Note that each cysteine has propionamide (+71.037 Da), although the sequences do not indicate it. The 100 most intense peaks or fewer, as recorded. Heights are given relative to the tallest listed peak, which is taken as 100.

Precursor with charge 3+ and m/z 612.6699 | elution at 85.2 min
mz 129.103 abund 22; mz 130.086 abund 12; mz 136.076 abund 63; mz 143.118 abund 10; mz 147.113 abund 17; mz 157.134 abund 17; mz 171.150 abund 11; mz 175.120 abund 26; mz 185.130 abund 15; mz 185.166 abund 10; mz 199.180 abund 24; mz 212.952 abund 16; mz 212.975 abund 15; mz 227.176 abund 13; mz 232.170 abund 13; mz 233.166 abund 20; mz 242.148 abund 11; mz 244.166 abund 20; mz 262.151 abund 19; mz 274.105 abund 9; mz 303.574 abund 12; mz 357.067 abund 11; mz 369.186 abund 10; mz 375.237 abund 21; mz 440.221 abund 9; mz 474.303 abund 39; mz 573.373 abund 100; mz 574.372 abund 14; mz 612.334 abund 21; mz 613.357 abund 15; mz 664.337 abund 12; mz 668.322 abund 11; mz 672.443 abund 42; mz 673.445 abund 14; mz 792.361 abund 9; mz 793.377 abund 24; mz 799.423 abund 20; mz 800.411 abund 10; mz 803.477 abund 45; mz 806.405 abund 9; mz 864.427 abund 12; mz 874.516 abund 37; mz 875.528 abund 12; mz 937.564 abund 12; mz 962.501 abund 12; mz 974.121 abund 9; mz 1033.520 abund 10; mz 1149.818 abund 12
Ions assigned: 136.076 (Y immonium); 157.134 (a2); 175.120 (y1); 185.130 (b2); 262.151 (y2); 274.105 (internal ADS); 375.237 (y3); 440.221 (b5-H2O); 474.303 (y4); 573.373 (y5); 574.372 (y5 13C); 668.322 (b7-H2O); 672.443 (y6); 673.445 (y6 13C); 799.423 (b8); 803.477 (y7); 874.516 (y8); 962.501 (b9); 1033.520 (b10)
Candidates: {"LADSAIDLYAMVVVLSR": "confident"}
Mods: none
Chemical formula: C82H138N20O25S
Theoretical neutral mass: 1834.9863 Da
Intensity explained: 57%
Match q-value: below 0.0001
Source protein: Very long-chain specific acyl-CoA dehydrogenase, mitochondrial (ACADVL, P48818)

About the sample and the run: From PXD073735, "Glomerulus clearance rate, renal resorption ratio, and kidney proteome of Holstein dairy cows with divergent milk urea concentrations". Sample organism: Bos taurus. The sample: strain: German Holstein; material: kidney cortex and medulla; medium: total mixed ration, 15% crude protein. Proteins were subjected to digestion with trypsin. Instrument: Q Exactive HF.